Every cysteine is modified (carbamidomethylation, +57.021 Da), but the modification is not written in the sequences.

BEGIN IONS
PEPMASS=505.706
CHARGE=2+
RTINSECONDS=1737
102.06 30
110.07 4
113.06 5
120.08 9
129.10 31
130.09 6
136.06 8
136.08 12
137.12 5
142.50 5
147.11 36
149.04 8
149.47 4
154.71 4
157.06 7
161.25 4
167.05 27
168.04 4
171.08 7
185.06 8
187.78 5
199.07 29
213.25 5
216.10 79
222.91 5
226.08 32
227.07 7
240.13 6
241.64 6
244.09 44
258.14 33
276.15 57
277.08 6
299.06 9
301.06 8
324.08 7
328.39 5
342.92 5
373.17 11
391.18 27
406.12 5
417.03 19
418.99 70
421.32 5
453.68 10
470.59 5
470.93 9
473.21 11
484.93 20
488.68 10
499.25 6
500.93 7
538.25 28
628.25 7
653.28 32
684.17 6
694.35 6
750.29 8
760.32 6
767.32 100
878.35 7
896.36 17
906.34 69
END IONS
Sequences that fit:
#1 NENDFDEK 0.99
Intensity explained: 55% | From protein: Mesoderm induction early response protein 1 (MIER1, Q8N108) | Protein's organism: Homo sapiens
Matched peaks:
y6 767.32
a2 216.10
y2 276.15
b2 244.09
y1 147.11
y2-H2O 258.14
y5 653.28
b2-H2O 226.08
y1-H2O 129.10
imm. E 102.06
y4 538.25
y3 391.18
y7 896.36
y3-H2O 373.17
imm. F 120.08
y6-NH3 750.29
b2-NH3 227.07
y7-H2O 878.35
y1-NH3 130.09

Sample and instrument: Source organism: Homo sapiens. Recorded for this sample: material: cells; strain: 143B.TK- and its rho0 derivative (mixed); method: SILAC labelling, Q Exactive; silac mix: rho0 cells versus parental 143B.TK- cells; fraction: pH 4. Proteins were digested with trypsin. Precursor fragmentation: HCD.